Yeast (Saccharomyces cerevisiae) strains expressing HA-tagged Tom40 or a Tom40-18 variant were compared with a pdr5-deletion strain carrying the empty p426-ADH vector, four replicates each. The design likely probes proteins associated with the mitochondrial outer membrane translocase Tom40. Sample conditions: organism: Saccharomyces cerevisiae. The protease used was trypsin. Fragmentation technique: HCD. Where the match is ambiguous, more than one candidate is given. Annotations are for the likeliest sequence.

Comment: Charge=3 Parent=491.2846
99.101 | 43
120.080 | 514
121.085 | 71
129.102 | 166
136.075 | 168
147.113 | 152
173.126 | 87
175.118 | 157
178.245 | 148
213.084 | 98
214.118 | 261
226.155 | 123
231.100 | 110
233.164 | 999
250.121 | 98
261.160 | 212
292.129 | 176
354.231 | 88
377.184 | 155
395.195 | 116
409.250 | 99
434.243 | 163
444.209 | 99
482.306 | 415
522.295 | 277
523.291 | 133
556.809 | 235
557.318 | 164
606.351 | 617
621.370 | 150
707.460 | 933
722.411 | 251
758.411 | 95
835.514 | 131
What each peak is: y1 +R 175.118; y4 +PPI 482.306; y6 +PK 707.460; y6 2+ 354.231; y7 +Q 835.514; y9 2+ +NY 556.809; y10 2+ +V 606.351; b2 +FI 261.160; a2 233.164; internal VN 214.118; internal PK 226.155; internal YQ 292.129; internal VNY 377.184; immonium F 120.080; immonium Y 136.075
Sequence: FIVNYQPKPPIR
Assignment confidence: 99%
Alternative assignments: nothing close
Mods: none; Theoretical neutral mass: 1470.8347 Da; Precursor mass error: -1.9 ppm; Matched intensity: 67%; Bonds covered: 6 of 11; Neutral mass: 1470.832 Da; Residues the ladder does not order: F1-I2, N4-Y5, P7-K8, P9-I11